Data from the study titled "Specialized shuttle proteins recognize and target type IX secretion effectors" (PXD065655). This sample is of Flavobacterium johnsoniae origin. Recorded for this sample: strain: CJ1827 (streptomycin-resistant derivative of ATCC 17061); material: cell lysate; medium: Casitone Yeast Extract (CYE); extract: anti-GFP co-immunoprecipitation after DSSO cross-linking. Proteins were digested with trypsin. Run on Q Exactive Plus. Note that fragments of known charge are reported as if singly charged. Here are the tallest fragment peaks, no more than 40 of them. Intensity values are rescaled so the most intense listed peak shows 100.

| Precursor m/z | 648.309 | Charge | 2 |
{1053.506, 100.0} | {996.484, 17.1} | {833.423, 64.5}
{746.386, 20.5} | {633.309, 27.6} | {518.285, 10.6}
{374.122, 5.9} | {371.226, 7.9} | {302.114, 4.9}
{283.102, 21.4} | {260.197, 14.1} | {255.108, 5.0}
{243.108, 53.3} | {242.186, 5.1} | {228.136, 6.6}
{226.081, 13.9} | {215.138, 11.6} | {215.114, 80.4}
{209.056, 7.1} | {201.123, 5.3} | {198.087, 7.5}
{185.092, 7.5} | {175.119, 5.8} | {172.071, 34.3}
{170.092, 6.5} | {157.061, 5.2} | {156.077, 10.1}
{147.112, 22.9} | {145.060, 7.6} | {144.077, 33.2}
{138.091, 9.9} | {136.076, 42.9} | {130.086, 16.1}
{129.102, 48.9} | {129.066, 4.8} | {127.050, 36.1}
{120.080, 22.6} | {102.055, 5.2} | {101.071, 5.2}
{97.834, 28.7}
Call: [+57.0215]-NAGYSIDEELK
Match confidence: 70%
Runners-up: none of these (prob. 30%)
Measured neutral mass: 1294.603 Da
Peaks accounted for: y9 = 1053.51; a2 = 215.11; y7 = 833.42; b2 = 243.11; y1-H2O = 129.10; immonium Y = 136.08; b1 = 172.07; a1 = 144.08; y5 = 633.31; y1 = 147.11; b3-NH3 = 283.10; y6 = 746.39; y8 = 996.48; y1-NH3 = 130.09; y2 = 260.20; b2-NH3 = 226.08; y4 = 518.29; y3-H2O = 371.23; int(DEE) = 374.12; int(SI) = 201.12; immonium E = 102.06; int(AG-CO) = 101.07; y2-H2O = 242.19; int(AG) = 129.07